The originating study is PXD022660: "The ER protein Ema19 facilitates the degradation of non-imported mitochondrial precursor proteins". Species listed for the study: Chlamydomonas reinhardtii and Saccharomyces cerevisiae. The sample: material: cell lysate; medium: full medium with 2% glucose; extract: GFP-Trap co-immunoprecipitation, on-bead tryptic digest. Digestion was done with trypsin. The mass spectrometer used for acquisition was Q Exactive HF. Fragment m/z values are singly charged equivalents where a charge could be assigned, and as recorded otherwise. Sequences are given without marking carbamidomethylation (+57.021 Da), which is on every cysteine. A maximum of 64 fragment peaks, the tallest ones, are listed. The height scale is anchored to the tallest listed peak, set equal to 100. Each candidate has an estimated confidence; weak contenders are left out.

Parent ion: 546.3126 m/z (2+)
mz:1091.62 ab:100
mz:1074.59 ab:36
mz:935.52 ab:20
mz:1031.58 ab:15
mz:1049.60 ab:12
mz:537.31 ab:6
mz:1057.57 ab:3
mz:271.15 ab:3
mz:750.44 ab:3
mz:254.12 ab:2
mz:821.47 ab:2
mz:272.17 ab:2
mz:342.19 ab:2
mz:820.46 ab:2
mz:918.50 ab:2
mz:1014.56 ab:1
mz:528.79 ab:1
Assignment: NRAPPQRPR (prob. 90%)
Mods: none
Molecular formula: C45H78N20O12
Backbone bonds with an ion: 3 of 8
Neutral mass: 1090.611 Da
Order taken from the database: N1-R2, P4-R7, P8-R9
What each peak is:
ion	m/z
b2-NH3	254.12
b2	271.15
y2	272.17
b3	342.19
precursor-H2O^2+	537.31
y6	750.44
b7	820.46
y7	821.47
precursor	1091.62